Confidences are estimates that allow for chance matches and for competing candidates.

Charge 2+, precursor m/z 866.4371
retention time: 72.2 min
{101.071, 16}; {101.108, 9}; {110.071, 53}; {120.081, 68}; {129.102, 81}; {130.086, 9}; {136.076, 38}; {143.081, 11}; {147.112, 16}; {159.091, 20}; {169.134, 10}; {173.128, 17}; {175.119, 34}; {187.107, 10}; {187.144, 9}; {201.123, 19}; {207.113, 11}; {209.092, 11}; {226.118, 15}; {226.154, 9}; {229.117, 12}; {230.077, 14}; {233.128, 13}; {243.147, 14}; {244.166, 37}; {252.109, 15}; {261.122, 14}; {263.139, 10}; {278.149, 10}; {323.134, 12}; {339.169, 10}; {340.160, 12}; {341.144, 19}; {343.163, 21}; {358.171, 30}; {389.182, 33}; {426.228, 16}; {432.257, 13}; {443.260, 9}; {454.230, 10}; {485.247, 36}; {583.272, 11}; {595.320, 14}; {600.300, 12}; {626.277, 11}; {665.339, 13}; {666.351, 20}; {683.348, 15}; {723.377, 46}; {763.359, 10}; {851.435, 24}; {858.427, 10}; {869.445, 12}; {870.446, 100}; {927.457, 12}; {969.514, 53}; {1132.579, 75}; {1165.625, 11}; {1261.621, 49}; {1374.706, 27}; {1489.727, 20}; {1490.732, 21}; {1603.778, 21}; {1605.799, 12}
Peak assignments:
175.12: y1
432.26: y4
595.32: y5
666.35: y6
723.38: y7
870.45: y8
969.51: y9
1132.58: y10
1261.62: y11
1374.71: y12
1489.73: y13
1603.78: y14
243.15: b2
358.17: b3
600.30: b5
763.36: b6
226.12: b2-NH3
340.16: b3-H2O
341.14: b3-NH3
454.23: b4-NH3
583.27: b5-NH3
101.11: a1
173.13: internal SL-CO
201.12: internal SL
229.12: internal DL
230.08: internal ND
263.14: internal YV
343.16: internal NDL
120.08: F immonium
136.08: Y immonium
1490.73: y13 M+1
Putative peptide: KNDLEYVFGAYGSLR (near certain, 99%)
Modifications: none
Monoisotopic mass: 1730.8628 Da
Error: -1.8 ppm
Share of listed intensity explained: 59%
Cleavages seen: 12 of 14
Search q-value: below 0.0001
Taxon: Drosophila melanogaster
Measured neutral mass: 1730.860 Da
Order taken from the database: G12-L14

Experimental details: Species sampled: Drosophila melanogaster. Digestion enzyme: trypsin. Acquired on Q Exactive with HCD.